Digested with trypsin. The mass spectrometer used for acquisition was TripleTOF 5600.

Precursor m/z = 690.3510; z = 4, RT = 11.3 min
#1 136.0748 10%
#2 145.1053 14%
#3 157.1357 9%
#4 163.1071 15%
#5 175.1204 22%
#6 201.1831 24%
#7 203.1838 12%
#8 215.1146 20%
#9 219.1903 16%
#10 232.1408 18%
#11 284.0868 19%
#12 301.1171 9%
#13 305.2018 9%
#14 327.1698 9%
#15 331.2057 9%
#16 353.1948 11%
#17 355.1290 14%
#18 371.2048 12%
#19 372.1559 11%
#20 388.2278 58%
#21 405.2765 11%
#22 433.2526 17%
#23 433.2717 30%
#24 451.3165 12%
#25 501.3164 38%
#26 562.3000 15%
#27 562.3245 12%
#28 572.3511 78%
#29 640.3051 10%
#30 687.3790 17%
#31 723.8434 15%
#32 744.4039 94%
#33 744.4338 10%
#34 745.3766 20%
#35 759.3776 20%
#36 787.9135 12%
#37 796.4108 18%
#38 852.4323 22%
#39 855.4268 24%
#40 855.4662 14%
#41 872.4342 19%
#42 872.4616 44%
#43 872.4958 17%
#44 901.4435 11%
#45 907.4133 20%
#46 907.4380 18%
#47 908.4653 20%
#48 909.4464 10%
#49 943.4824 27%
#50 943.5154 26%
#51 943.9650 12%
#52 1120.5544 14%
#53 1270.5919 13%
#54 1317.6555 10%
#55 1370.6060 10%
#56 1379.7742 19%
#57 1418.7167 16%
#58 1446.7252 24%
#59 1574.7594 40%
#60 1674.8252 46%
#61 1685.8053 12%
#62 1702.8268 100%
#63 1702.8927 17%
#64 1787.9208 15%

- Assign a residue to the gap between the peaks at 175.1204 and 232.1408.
  The difference is 57.0204, which corresponds to glycine (G), residue mass 57.0215.

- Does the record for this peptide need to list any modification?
  Yes. Modification(s): an iTRAQ 8-plex tag on the N-terminus.

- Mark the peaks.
  175.1204: y1 +R | 232.1408: y2 +G | 331.2057: y3 +V | 388.2278: y4 +G | 501.3164: y5 +I | 572.3511: y6 +A | 687.3790: y7 +D | 744.4039: y8 +G | 872.4616: y9 +Q | 943.4824: y10 +A | 433.2717: b1 +[iTRAQ8plex]-Q | 562.3245: b2 +E | 907.4380: b5 +ESE | 1120.5544: b7 +GR | 1446.7252: b10 +PTQ | 759.3776: b11 2+ +A | 1574.7594: b12 +G | 1702.8268: b13 +Q | 908.4653: b14 2+ +L | 943.9650: b15 2+ +A | 215.1146: y2-NH3 | 371.2048: y4-NH3 | 855.4268: y9-NH3 | 1685.8053: b13-NH3 | 405.2765: a1 | 1418.7167: a10 | 301.1171: internal QGD

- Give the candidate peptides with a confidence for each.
  [iTRAQ8plex]-QEESEGRPTQAGQLAQGDAIGVGR 99%

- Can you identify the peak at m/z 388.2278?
  m/z 388.2278 represents y4, namely the last 4 residues (GVGR), charge 1+.